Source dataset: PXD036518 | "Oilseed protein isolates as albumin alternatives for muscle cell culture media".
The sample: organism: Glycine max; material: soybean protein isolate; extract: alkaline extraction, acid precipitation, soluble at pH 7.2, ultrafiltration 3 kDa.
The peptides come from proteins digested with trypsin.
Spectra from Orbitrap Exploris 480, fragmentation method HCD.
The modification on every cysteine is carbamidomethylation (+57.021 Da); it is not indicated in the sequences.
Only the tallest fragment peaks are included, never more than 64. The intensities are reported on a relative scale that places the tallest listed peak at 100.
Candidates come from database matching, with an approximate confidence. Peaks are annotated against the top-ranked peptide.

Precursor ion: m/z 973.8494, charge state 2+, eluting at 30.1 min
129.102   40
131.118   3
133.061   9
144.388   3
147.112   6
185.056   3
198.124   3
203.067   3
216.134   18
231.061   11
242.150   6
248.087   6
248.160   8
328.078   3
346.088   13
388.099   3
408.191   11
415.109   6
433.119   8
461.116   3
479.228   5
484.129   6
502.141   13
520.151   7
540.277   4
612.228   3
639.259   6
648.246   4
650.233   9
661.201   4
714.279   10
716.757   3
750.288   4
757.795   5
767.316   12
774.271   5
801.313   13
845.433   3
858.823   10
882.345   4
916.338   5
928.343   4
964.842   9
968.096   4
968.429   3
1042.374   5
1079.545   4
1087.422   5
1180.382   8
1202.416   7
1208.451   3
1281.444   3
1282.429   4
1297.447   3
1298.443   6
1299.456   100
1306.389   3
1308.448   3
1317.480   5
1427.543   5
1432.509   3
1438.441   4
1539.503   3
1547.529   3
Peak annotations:
| m/z | ion |
|---|---|
| 147.112 | y1 |
| 248.160 | y2 |
| 408.191 | y3 |
| 479.228 | y4 |
| 639.259 | y5 |
| 767.316 | y6 |
| 882.345 | y7 |
| 1042.374 | y8 |
| 1299.456 | y10 |
| 650.233 | y10^2 |
| 1427.543 | y11 |
| 714.279 | y11^2 |
| 757.795 | y12^2 |
| 801.313 | y13^2 |
| 858.823 | y14^2 |
| 916.338 | y15^2 |
| 231.061 | b2 |
| 346.088 | b3 |
| 433.119 | b4 |
| 520.151 | b5 |
| 648.246 | b6 |
| 1180.382 | b10 |
| 1308.448 | b11 |
| 1539.503 | b13 |
| 129.102 | y1-18 |
| 750.288 | y6-17 |
| 1281.444 | y10-18 |
| 1282.429 | y10-17 |
| 328.078 | b3-18 |
| 415.109 | b4-18 |
| 502.141 | b5-18 |
| 203.067 | a2 |
| 964.842 | precursor-18^2 |
| 198.124 | int SK-18 |
| 216.134 | int SK |
| 661.201 | int PCCDQ |
Rank 1: DDDSSKPCCDQCACTK
ID confidence: leaning
Observed mass: 1945.684 Da